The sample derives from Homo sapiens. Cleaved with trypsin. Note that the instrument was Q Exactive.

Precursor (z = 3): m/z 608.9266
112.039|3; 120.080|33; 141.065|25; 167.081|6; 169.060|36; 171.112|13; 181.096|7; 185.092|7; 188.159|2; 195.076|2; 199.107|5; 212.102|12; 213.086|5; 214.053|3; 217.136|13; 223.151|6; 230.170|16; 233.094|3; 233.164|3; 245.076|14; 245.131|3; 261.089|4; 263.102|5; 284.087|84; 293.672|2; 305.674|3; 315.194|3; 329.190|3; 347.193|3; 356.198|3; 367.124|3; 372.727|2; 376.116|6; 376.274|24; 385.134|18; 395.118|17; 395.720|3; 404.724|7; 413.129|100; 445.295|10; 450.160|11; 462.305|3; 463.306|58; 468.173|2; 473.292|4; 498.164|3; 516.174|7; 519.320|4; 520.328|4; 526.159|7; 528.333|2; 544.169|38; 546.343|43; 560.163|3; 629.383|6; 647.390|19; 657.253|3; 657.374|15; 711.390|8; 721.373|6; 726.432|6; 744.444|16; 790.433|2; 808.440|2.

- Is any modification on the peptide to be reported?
  Yes. Reportable: acetylation on the N-terminus, phosphorylation on S1, oxidation on M11 and a TMT 6/10/11-plex tag on K13.

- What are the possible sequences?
  1. (ac)-S(ph)GDEMIFDPTM(ox)SK(tmt) | 99%

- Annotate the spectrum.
  y1 376.274, y2 463.306, y3(2+) 305.674, y4 711.390, y4(2+) 356.198, y5 808.440, y5(2+) 404.724, y2-H2O 445.295, y2-H2O(2+) 223.151, y3-CH4SO 546.343, y4-CH4SO 647.390, y4-H2O(2+) 347.193, y5-CH4SO 744.444, y5-H2O 790.433, y5-CH4SO(2+) 372.727, y5-H2O(2+) 395.720, b2-H3PO4 169.060, b3-H3PO4 284.087, b4-H3PO4 413.129, b5-H3PO4 544.169, b6-H3PO4 657.253, internal PT-CO 171.112, internal PT-H2O 181.096, internal DP-CO 185.092, internal PT 199.107, internal DP 213.086, internal MI-CO 217.136, internal EM-CO 233.094, internal DE 245.076, internal MI 245.131, internal EM 261.089, internal FD 263.102, internal DEM 376.116, imm F 120.080, whole tag 230.170

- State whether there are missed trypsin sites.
  The peptide contains none.

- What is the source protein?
  Eukaryotic translation initiation factor 2 subunit 2 (EIF2S2, P20042), residues 2 to 14.

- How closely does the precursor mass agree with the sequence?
  The error is +1.0 ppm, given a calculated m/z of 608.9260.